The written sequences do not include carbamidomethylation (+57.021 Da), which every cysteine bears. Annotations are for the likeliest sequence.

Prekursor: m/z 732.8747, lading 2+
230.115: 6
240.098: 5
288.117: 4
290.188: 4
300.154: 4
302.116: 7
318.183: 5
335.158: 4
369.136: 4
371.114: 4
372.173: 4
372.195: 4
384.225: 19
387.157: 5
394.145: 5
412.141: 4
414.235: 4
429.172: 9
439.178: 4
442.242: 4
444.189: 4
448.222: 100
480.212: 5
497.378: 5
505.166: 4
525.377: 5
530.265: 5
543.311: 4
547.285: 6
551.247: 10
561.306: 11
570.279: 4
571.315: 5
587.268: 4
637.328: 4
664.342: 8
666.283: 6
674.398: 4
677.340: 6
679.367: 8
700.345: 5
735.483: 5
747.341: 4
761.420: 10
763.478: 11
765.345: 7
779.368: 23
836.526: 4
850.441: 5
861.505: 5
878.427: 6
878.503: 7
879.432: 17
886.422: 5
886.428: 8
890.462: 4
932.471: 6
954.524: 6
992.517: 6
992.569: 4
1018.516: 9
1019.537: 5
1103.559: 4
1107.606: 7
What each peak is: 448.222 -> y4+; 561.306 -> y5+ +I; 674.398 -> y6+ +L; 761.420 -> y7+ +S; 890.462 -> y8+ +E; 1018.516 -> y10+ +GA; 318.183 -> b3+ +FGL; 384.225 -> y4-CH4SO+; 954.524 -> y10-CH4SO+; 886.428 -> b9-H2O+; 290.188 -> a3+; 288.117 -> AES internal; 300.154 -> GLE internal; 302.116 -> PGM(ox) internal
Suggested sequence: FGLEGAESLIPGM(ox)K (98%)
Modified residues: oxidation on M13; Elemental formula: C65H105N15O21S; Calculated mass: 1463.7330 Da; Intensity explained: 40%; Bonds covered: 7 of 13; Stretches of unproven order: F1-L3, G5-A6, P11-K14

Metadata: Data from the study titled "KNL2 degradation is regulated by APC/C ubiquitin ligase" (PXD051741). Organism(s): Arabidopsis thaliana. The protease here was trypsin. For these measurements the instrument was maXis.